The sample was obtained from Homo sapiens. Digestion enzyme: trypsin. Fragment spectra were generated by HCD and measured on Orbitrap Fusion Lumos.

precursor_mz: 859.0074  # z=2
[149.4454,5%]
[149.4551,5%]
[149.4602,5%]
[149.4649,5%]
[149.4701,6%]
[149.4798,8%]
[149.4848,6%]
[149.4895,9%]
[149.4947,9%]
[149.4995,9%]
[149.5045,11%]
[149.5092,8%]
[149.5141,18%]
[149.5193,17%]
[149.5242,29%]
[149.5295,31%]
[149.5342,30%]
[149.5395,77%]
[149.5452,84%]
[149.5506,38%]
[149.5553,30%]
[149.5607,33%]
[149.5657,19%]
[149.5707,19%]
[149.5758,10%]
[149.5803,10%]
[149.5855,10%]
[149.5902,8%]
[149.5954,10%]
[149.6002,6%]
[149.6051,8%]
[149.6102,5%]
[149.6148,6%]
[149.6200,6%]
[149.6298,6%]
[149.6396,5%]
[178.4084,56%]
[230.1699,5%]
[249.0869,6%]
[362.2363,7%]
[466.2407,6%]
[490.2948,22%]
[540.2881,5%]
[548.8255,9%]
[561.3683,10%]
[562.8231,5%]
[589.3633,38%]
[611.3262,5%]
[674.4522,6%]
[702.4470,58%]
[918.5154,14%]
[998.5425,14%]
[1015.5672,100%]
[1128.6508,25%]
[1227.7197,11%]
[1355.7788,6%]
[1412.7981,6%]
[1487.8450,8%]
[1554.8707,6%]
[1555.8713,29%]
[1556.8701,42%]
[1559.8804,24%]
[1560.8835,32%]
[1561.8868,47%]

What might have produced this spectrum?
- [TMTpro]-GQVLPPPLAGPPNR (99%)

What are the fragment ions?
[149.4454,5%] n/a
[149.4551,5%] n/a
[149.4602,5%] n/a
[149.4649,5%] n/a
[149.4701,6%] n/a
[149.4798,8%] n/a
[149.4848,6%] n/a
[149.4895,9%] n/a
[149.4947,9%] n/a
[149.4995,9%] n/a
[149.5045,11%] n/a
[149.5092,8%] n/a
[149.5141,18%] n/a
[149.5193,17%] n/a
[149.5242,29%] n/a
[149.5295,31%] n/a
[149.5342,30%] n/a
[149.5395,77%] n/a
[149.5452,84%] n/a
[149.5506,38%] n/a
[149.5553,30%] n/a
[149.5607,33%] n/a
[149.5657,19%] n/a
[149.5707,19%] n/a
[149.5758,10%] n/a
[149.5803,10%] n/a
[149.5855,10%] n/a
[149.5902,8%] n/a
[149.5954,10%] n/a
[149.6002,6%] n/a
[149.6051,8%] n/a
[149.6102,5%] n/a
[149.6148,6%] n/a
[149.6200,6%] n/a
[149.6298,6%] n/a
[149.6396,5%] n/a
[178.4084,56%] n/a
[230.1699,5%] n/a
[249.0869,6%] n/a
[362.2363,7%] b1
[466.2407,6%] y4-NH3
[490.2948,22%] b2
[540.2881,5%] y5
[548.8255,9%] n/a
[561.3683,10%] a3
[562.8231,5%] n/a
[589.3633,38%] b3
[611.3262,5%] y6
[674.4522,6%] a4
[702.4470,58%] b4
[918.5154,14%] y9
[998.5425,14%] y10-NH3
[1015.5672,100%] y10
[1128.6508,25%] y11
[1227.7197,11%] y12
[1355.7788,6%] y13
[1412.7981,6%] n/a
[1487.8450,8%] n/a
[1554.8707,6%] n/a
[1555.8713,29%] n/a
[1556.8701,42%] n/a
[1559.8804,24%] n/a
[1560.8835,32%] n/a
[1561.8868,47%] n/a

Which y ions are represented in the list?
y5, y6, y9, y10, y11, y12 and y13.

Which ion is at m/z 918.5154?
mz=918.5154; ion=y9; description=the last 9 residues (PPLAGPPNR), charge 1+